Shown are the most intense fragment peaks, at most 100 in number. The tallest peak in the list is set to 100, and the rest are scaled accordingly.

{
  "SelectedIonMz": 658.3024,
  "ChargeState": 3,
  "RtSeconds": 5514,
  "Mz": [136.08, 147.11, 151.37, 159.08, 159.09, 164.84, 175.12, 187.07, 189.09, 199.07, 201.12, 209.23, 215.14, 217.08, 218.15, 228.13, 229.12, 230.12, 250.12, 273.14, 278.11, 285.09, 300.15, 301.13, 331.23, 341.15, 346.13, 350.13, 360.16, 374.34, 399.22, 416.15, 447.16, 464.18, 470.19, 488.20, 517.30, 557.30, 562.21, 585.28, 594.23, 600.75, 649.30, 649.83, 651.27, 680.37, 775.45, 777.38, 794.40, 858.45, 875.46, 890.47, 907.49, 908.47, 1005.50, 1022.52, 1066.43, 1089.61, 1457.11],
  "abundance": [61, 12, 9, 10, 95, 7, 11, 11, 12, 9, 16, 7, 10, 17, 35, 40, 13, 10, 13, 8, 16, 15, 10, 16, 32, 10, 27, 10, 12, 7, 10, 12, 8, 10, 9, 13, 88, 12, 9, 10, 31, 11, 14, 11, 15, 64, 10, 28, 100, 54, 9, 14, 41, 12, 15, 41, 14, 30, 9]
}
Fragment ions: 147.11: y1; 218.15: y2; 331.23: y3; 517.30: y5; 680.37: y6; 794.40: y7; 907.49: y8; 1022.52: y9; 230.12: b3; 488.20: b5; 651.27: b6; 1066.43: b9; 201.12: y2-NH3; 777.38: y7-NH3; 890.47: y8-NH3; 1005.50: y9-NH3; 341.15: b4-H2O; 470.19: b5-H2O; 187.07: int GE; 189.09: int SE-CO; 199.07: int SE-H2O; 217.08: int SE; 228.13: int LN; 229.12: int DL; 250.12: int YN-CO; 273.14: int NW-CO; 278.11: int YN; 300.15: int GEI; 301.13: int NW; 346.13: int SEE; 350.13: int YGE; 136.08: immonium Y; 159.09: immonium W
Proposed peptide: AASEEYNWDLNYGEIAK
Estimated confidence: 0.99
Close rivals: none found
Mods: none
Monoisotopic mass: 1971.8850 Da
Matched intensity: 72%
Cleavages seen: 11 of 16
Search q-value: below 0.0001
From protein: 6-phosphogluconate dehydrogenase, decarboxylating (gnd, P00350)
Protein positions: 342-358
Species: Escherichia coli
Observed mass: 1971.885 Da
Residues the ladder does not order: A1-S3, N7-W8, G13-E14

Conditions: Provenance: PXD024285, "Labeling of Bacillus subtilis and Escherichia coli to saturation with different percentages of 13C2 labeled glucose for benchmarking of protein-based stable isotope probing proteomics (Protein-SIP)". Species listed for the study: Escherichia coli and Bacillus subtilis subsp. subtilis 6051-HGW. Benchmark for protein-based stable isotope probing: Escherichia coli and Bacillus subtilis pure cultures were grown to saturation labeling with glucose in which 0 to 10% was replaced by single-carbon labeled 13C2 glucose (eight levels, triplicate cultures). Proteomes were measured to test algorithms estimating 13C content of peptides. The digestion used trypsin. MS2 spectra: HCD, acquired on Q Exactive Plus.